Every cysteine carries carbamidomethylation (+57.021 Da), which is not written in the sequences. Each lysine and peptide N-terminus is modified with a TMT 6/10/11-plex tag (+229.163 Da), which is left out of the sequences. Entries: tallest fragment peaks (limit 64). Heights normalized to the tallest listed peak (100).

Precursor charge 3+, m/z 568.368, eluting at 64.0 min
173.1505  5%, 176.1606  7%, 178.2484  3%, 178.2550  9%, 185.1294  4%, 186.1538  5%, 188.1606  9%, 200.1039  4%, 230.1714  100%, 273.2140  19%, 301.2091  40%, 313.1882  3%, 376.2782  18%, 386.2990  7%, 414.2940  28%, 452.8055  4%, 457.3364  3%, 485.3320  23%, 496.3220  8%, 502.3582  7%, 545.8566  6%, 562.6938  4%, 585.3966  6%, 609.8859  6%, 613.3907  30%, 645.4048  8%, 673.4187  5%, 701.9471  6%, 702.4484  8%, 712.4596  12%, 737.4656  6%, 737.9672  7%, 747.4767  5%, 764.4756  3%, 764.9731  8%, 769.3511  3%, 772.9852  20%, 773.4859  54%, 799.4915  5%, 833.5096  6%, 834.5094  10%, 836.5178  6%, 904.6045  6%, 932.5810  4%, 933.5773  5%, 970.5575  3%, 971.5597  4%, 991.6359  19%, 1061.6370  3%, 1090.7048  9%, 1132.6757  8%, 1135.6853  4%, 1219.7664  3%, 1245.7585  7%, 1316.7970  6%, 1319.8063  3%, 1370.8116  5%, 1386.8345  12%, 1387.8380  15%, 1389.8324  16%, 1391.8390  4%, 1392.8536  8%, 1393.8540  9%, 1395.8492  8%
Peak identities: 376.2782 y1 | 904.6045 y4 | 452.8055 y4++ | 991.6359 y5 | 496.3220 y5++ | 1090.7048 y6 | 545.8566 y6++ | 609.8859 y7++ | 645.4048 y8++ | 701.9471 y9++ | 301.2091 b1 | 414.2940 b2 | 485.3320 b3 | 613.3907 b4 | 712.4596 b5 | 799.4915 b6 | 970.5575 b8 | 273.2140 a1 | 386.2990 a2 | 457.3364 a3 | 585.3966 a4 | 562.6938 prec-NH3+++ | 313.1882 int. LAQ | 230.1714 cleaved tag | 702.4484 y9++ 13C | 971.5597 b8 13C
Leading candidate: ALAQVSGNKK - very strong
Modifications: only the fixed ones
Intensity explained: 56%
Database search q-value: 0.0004
Species: Desulfitobacterium hafniense
Precursor neutral mass: 1702.082 Da
Stretches of unproven order: G7-N8

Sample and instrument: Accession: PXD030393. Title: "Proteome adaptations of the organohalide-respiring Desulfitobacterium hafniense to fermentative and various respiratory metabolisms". Sample source (organism): Desulfitobacterium hafniense DCB-2. Recorded for this sample: strain: DCB-2; material: cells; extract: OFF-Gel peptide fraction; fraction: 12. Proteolysis: trypsin. Acquisition details: instrument Orbitrap Fusion Lumos, fragmentation HCD.